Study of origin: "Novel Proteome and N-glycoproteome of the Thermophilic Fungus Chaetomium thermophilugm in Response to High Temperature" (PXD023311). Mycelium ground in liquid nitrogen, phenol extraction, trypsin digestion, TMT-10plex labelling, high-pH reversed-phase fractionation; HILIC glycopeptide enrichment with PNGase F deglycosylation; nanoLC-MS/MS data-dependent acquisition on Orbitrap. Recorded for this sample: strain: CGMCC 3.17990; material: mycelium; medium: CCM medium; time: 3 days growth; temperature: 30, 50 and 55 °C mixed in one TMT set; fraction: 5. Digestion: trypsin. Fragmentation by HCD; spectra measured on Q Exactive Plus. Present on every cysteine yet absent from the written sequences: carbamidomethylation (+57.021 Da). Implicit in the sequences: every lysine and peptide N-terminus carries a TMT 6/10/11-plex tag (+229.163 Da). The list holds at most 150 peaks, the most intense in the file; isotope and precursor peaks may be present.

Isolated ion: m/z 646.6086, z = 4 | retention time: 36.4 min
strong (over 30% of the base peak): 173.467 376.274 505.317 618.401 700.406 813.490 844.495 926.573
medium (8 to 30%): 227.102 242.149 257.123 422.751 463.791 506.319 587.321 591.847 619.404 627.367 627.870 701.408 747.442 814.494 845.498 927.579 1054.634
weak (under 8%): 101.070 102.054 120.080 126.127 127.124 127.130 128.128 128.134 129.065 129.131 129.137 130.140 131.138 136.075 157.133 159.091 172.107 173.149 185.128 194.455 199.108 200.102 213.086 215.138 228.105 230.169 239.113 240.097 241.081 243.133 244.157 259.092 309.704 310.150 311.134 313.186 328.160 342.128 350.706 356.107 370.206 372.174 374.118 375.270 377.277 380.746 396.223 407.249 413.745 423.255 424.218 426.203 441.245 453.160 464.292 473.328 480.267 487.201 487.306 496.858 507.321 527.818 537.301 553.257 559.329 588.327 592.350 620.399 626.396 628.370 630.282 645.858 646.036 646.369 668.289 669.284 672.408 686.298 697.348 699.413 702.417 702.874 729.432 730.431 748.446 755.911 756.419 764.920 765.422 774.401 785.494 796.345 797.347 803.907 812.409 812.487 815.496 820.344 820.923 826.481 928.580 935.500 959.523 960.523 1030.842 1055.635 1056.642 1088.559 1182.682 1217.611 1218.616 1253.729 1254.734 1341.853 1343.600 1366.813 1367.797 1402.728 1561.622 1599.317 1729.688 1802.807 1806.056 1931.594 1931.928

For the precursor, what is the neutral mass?
2582.405 Da; that is (m/z − 1.00728) times 4.

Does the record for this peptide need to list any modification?
No.

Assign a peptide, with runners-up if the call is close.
{"DIELLIQQAIEEDPELEK": "almost certain, 99%"}

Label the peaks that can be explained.
101.070 imm(Q)
102.054 imm(E)
126.127 reporter ion
127.124 reporter ion
127.130 reporter ion
128.128 reporter ion
128.134 reporter ion
129.131 reporter ion
129.137 reporter ion
130.140 reporter ion
131.138 reporter ion
157.133 internal AI-CO
172.107 internal QA-CO
185.128 internal AI
199.108 internal PE-CO
200.102 internal QA
213.086 internal DP
215.138 internal IE-CO
227.102 internal PE
228.105 internal PE isotope
230.169 whole tag
241.081 internal EE-H2O
242.149 internal IQ
243.133 internal IE
244.157 y2-H2O++
257.123 internal QQ
259.092 internal EE
309.704 y3++
313.186 internal QAI
328.160 internal QQA
342.128 internal EDP
356.107 internal EED-H2O
370.206 internal IQQ
372.174 internal IEE
374.118 internal EED
376.274 y1
377.277 y1 isotope
413.745 y5-H2O++
422.751 y5++
423.255 y5++ isotope
441.245 internal IQQA
480.267 y6++
487.201 internal IEED
487.306 y2-H2O
505.317 y2
506.319 y2 isotope
507.321 y2 2nd isotope
559.329 a3
587.321 b3
588.327 b3 isotope
618.401 y3
619.404 y3 isotope
672.408 a4
700.406 b4
701.408 b4 isotope
702.417 b4 2nd isotope
729.432 y4-H2O
730.431 y4-H2O isotope
747.442 y4
748.446 y4 isotope
785.494 a5
813.490 b5
814.494 b5 isotope
815.496 b5 2nd isotope
826.481 y5-H2O
844.495 y5
845.498 y5 isotope
926.573 b6
927.579 b6 isotope
928.580 b6 2nd isotope
959.523 y6
960.523 y6 isotope
1054.634 b7
1055.635 b7 isotope
1056.642 b7 2nd isotope
1088.559 y7
1182.682 b8
1217.611 y8
1218.616 y8 isotope
1253.729 b9
1254.734 b9 isotope
1366.813 b10